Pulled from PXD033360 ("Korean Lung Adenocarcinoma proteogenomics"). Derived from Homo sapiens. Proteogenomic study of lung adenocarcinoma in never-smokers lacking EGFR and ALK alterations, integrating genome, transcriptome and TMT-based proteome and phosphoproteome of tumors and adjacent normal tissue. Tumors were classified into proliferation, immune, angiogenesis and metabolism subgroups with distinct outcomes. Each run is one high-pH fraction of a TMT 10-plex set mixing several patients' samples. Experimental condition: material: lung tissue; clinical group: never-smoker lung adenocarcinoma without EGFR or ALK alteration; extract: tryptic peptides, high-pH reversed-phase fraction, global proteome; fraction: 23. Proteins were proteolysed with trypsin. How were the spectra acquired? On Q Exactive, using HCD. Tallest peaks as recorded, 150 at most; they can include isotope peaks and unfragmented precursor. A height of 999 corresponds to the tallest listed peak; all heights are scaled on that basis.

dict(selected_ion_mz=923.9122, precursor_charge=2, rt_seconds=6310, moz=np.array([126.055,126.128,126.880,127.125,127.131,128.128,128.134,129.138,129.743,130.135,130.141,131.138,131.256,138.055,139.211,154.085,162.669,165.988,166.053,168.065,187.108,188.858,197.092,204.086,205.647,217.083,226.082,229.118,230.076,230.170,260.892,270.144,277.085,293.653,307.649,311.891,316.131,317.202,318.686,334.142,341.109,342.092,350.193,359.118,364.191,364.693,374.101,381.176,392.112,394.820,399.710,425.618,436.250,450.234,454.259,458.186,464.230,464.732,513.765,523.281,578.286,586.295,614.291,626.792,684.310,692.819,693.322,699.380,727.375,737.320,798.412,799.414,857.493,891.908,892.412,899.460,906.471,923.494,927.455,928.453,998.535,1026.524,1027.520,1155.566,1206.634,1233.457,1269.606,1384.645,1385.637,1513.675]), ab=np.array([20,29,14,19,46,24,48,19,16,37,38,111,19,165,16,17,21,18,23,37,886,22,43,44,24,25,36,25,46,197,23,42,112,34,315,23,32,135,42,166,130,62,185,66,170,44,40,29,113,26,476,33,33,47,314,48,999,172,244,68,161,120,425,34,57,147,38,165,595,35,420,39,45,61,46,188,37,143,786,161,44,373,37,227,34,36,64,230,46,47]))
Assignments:
ion	m/z
y2	187.108
y3	334.142
b1	317.202
b2	454.259
b3	614.291
b4	727.375
b5	798.412
b6	927.455
b7	1026.524
b7(2+)	513.765
b8	1155.566
b8(2+)	578.286
b9	1269.606
b10	1384.645
b10(2+)	692.819
b11	1513.675
y3-CH4SO	270.144
y3-H2O	316.131
b2-H2O	436.250
b9-NH3(2+)	626.792
b10-NH3(2+)	684.310
a3	586.295
a4	699.380
a6	899.460
a7	998.535
precursor-CH4SO(2+)	891.908
int(EV)	229.118
int(ND)	230.076
int(EM[Oxidation])	277.085
int(END-H2O)	341.109
int(END)	359.118
int(DEM[Oxidation]-H2O)	374.101
int(DEM[Oxidation])	392.112
int(VEND)	458.186
tag ion	230.170
reporter	126.128
reporter	127.125
reporter	127.131
reporter	128.128
reporter	128.134
reporter	129.138
reporter	130.135
reporter	130.141
reporter	131.138
b10(2+) iso1	693.322
b5 iso1	799.414
precursor-CH4SO(2+) iso1	892.412
b6 iso1	928.453
b7 iso1	1027.520
b10 iso1	1385.637
Call: [TMT6plex]-SHC[Carbamidomethyl]IAEVENDEM[Oxidation]PA
ID confidence: firm
Other possibilities: none close
Formula: C72[13C]4H120N19[15N]O29S2; Precursor error: +1.2 ppm; Matched intensity: 67%; Cleavages seen: 12 of 13; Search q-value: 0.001; Source protein: Albumin (ALB, P02768); Location: 311-324; Species: Homo sapiens; Residues the ladder does not order: P13-A14